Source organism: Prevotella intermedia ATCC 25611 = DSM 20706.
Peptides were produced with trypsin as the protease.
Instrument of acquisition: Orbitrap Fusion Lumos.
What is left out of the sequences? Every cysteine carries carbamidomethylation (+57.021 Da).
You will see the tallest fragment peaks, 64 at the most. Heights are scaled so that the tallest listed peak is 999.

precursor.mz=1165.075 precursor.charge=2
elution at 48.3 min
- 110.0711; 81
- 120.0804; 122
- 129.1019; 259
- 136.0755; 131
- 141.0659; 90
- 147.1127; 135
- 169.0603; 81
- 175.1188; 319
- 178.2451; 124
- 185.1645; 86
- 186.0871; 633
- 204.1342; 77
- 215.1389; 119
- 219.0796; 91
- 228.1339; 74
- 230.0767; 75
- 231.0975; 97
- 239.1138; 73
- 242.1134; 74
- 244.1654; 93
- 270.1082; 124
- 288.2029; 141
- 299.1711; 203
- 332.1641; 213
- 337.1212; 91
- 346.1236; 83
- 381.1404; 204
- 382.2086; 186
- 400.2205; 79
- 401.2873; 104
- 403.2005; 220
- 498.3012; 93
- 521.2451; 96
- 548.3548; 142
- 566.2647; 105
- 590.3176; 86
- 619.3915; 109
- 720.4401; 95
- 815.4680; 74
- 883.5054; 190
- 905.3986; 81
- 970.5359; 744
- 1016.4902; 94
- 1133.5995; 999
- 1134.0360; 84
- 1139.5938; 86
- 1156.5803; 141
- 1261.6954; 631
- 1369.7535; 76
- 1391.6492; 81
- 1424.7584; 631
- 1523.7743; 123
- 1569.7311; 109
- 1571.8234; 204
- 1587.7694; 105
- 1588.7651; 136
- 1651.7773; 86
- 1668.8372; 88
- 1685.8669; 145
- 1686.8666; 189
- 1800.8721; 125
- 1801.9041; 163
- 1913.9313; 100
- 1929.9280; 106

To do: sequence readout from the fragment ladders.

The uncharged mass of the precursor at m/z 1165.075 (2+) is 2328.135 Da.

Start at 19.018 (water plus a proton) and follow the y series from the C-terminus:
y1 175.1188: +156.1010 = R
y2 288.2029: +113.0841 = L/I
y3 401.2873: +113.0844 = L/I
y4 548.3548: +147.0675 = F
y5 619.3915: +71.0367 = A
y6 720.4401: +101.0486 = T
y7 883.5054: +163.0653 = Y
y8 970.5359: +87.0305 = S
y9 1133.5995: +163.0636 = Y
y10 1261.6954: +128.0959 = K
y11 1424.7584: +163.0630 = Y
y12 1571.8234: +147.0650 = F
y13 1685.8669: +114.0435 = N
y15 1929.9280: +244.0611 = a gap, perhaps D + E
From the final y ion to the whole peptide (MH+): 399.21 = a gap that this step does not resolve

The b ladder begins at 1.007 (a proton) and is read from the N-terminus:
b2 186.0871: +185.0798 = a gap, perhaps A + N, or G + Q
b3 299.1711: +113.0840 = L/I
b4 400.2205: +101.0494 = T
b ion 905.3986: +505.1781 = a gap that this step does not resolve

That gives [gap 185.0798]LT[gap 244.0611]NFYKYSYTAFLLR; these steps do not settle the rest. Each L may be isoleucine.

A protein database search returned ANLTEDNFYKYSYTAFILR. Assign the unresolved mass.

Gap 185.0798 -> AN (185.080)
Gap 244.0611 -> ED (244.070)
Calculated mass 2328.143 Da; observed 2328.135 Da.

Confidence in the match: 99%
Peak annotations:
120.0804 F immonium
136.0755 Y immonium
169.0603 b2-NH3
175.1188 y1
186.0871 b2
215.1389 int(LT)
228.1339 int(NL)
230.0767 int(DN)
231.0975 int(TE)
288.2029 y2
299.1711 b3
346.1236 int(TED)
382.2086 b4-H2O
400.2205 b4
401.2873 y3
548.3548 y4
619.3915 y5
720.4401 y6
883.5054 y7
905.3986 b8
970.5359 y8
1133.5995 y9
1261.6954 y10
1424.7584 y11
1571.8234 y12
1668.8372 y13-NH3
1685.8669 y13
1686.8666 y13 13C
1929.9280 y15